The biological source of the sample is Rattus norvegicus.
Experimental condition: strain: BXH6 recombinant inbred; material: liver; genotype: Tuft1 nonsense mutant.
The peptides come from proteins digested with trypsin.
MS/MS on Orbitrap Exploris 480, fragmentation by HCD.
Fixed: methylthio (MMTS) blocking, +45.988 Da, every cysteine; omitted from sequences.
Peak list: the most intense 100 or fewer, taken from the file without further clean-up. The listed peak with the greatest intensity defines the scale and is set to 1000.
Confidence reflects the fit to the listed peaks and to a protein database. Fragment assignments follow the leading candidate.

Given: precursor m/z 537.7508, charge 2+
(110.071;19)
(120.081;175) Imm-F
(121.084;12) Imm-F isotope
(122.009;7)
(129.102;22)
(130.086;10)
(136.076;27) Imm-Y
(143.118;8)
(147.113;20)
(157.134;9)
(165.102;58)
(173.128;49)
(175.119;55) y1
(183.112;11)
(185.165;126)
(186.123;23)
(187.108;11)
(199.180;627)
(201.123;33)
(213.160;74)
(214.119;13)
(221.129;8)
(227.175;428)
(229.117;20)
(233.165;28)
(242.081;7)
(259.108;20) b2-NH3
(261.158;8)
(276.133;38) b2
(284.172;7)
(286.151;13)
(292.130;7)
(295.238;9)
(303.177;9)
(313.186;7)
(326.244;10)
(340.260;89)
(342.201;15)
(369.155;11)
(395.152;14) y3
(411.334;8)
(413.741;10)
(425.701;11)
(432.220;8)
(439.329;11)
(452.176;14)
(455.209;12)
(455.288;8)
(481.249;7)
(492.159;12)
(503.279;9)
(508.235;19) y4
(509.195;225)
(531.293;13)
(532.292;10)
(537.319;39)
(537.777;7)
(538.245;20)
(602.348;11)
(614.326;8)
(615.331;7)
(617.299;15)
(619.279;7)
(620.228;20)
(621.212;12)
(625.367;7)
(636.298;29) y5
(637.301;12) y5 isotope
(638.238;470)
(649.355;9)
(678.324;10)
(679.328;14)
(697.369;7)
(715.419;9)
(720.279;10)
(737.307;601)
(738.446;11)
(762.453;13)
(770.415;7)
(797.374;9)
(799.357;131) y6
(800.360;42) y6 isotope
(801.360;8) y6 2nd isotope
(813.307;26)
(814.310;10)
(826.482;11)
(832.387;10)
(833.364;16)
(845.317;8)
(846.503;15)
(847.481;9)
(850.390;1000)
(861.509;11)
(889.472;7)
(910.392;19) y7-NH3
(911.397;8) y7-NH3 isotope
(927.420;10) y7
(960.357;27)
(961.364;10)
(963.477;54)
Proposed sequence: FQYQLACR
How sure: 90%
Close rivals: none
Modifications: only the fixed ones; Calculated mass: 1073.4787 Da; Mass error: +7.8 ppm; Explained intensity: 12%; Cleavages seen: 6 of 7; Protein's organism: Rattus norvegicus; Precursor neutral mass: 1073.487 Da; Order not fixed by the main ion series: A6-C7